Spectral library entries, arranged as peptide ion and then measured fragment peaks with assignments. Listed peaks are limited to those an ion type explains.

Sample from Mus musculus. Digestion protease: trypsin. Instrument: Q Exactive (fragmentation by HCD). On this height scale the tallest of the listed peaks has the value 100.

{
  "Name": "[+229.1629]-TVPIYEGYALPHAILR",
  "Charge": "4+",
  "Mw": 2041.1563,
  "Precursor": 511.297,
  "productMz": [136.076, 430.286, 706.435, 640.422, 110.071, 230.170, 221.092, 331.218, 175.119, 235.118, 292.129, 353.721, 265.118, 193.097, 472.324, 305.195, 612.427, 102.055, 350.134, 293.113, 402.291, 332.124, 890.554, 609.381, 819.519, 306.156, 419.239, 527.340, 412.275, 689.410],
  "ab": [100, 68, 40, 22, 20, 15, 15, 15, 13, 13, 13, 11, 10, 9, 9, 9, 8, 8, 7, 6, 6, 6, 5, 5, 4, 4, 4, 4, 3, 3],
  "ann": ["imm(Y)", "b2", "y6", "b4", "imm(H)", "whole tag", "int GY", "b1", "y1", "int PH", "int GYA", "y6(2+)", "int YE-28", "int GY-28", "y4", "y5(2+)", "a4", "imm(E)", "int YEG", "int YE", "a2", "int YEG-18", "y8", "y5", "y7", "int PHA", "int ALPH", "b3", "b2-18", "y6-17"]
}
ID confidence: firm

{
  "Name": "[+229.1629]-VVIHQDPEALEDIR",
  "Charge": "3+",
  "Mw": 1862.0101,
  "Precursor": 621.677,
  "productMz": [110.071, 288.203, 541.390, 428.306, 230.170, 942.488, 175.119, 329.238, 461.271, 101.071, 678.449, 298.139, 227.102, 716.392, 339.728, 301.243, 452.756, 513.396, 271.176, 381.151, 158.092, 403.757, 199.107, 650.455, 244.093, 645.356, 845.436, 655.291, 266.124, 403.230, 400.311, 921.538, 102.055, 1057.510],
  "ab": [100, 61, 45, 39, 30, 23, 21, 19, 15, 11, 9, 9, 8, 7, 7, 6, 5, 5, 5, 5, 4, 4, 4, 4, 4, 3, 3, 3, 3, 3, 3, 3, 2, 2],
  "ann": ["imm(H)", "y2", "b3", "b2", "whole tag", "y8", "y1", "b1", "b6(2+)", "imm(Q)", "b4", "int PEA", "int PE", "y6", "b4(2+)", "a1", "b6-17(2+)", "a3", "y2-17", "int HQD", "y1-17", "b5(2+)", "int PE-28", "a4", "int QD", "y5", "y7", "int PEALED", "int HQ", "y3", "a2", "b6", "imm(E)", "y9"]
}
ID confidence: firm